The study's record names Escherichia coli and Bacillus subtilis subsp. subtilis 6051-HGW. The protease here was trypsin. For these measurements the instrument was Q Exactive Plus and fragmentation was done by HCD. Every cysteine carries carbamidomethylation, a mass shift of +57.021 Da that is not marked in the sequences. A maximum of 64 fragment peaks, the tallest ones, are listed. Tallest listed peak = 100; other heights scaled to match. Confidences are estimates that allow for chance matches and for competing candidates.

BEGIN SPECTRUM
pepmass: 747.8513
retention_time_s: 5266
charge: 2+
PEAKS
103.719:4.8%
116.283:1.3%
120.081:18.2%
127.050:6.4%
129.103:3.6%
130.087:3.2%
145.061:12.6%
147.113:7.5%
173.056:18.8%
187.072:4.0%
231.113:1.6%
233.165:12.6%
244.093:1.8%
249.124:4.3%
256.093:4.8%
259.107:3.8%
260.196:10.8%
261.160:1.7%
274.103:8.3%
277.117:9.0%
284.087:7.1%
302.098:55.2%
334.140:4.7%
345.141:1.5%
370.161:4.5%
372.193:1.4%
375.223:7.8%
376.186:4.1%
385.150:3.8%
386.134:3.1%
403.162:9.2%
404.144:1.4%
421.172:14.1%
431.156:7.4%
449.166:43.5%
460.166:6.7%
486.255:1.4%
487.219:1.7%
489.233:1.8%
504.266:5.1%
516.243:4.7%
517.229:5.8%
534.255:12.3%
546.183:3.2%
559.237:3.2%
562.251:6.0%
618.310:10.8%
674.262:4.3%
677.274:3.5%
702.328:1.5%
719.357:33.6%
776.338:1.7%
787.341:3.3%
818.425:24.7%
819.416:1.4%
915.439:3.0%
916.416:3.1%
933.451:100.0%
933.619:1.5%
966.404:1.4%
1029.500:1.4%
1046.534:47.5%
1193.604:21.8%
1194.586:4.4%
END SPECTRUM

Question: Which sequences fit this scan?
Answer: N(deam)GEFIDVTNEDLK
Confidence: high, 99%

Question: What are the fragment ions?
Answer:
y1	147.113
y2	260.196
y3	375.223
y4	504.266
y5	618.310
y6	719.357
y7	818.425
y8	933.451
y9	1046.534
y10	1193.604
b2	173.056
b3	302.098
b4	449.166
b5	562.251
b6	677.274
b7	776.338
y1-H2O	129.103
y1-NH3	130.087
y4-H2O	486.255
y6-NH3	702.328
y8-H2O	915.439
y8-NH3	916.416
y9-NH3	1029.500
b3-H2O	284.087
b4-H2O	431.156
a2	145.061
a3	274.103
a4	421.172
a5	534.255
internal-GE	187.072
internal-FI-CO	233.165
internal-NE	244.093
internal-EF-CO	249.124
internal-EF-H2O	259.107
internal-FI	261.160
internal-EF	277.117
internal-GEF	334.140
internal-TNE	345.141
internal-FID	376.186
internal-TNED	460.166
imm. F	120.081